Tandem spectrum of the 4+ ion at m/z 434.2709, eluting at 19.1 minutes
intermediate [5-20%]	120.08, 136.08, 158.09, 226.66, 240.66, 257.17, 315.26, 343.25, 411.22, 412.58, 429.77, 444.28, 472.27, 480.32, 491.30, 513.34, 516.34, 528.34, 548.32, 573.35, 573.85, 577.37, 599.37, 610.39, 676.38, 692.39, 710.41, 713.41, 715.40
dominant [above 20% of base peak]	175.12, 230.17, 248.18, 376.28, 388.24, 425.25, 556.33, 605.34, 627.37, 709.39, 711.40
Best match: [TMT6plex]-IHTGEK[TMT6plex]PHK[TMT6plex]
Confidence: 90%
Also possible: [TMT6plex]-LHTGEK[TMT6plex]PHK[TMT6plex] (prob. 5%)
Mass alone cannot separate the I and L versions.
Calculated monoisotopic mass: 1733.0557 Da
Precursor mass error: -0.7 ppm
Matched intensity: 32%
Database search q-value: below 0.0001
Measured neutral mass: 1733.054 Da
Order not shown by the fragments: T3-K6
Fragment ions (top candidate):
intact tag 230.17
b2(2+) 240.66
y2(2+) 257.17
a1 315.26
b1 343.25
y1 376.28
p-H2O(4+) 429.77
b2 480.32
y2 513.34
y3 610.39

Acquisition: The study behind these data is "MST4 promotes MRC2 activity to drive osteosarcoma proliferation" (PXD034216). Sample organism: Homo sapiens. Recorded for this sample: strain: SaOS-2; material: osteosarcoma cells; tmt mix: MST4 overexpression and empty vector control, three replicates each. Proteins were digested with trypsin. The peptide ions were fragmented by HCD; the mass spectrometer was Orbitrap Fusion.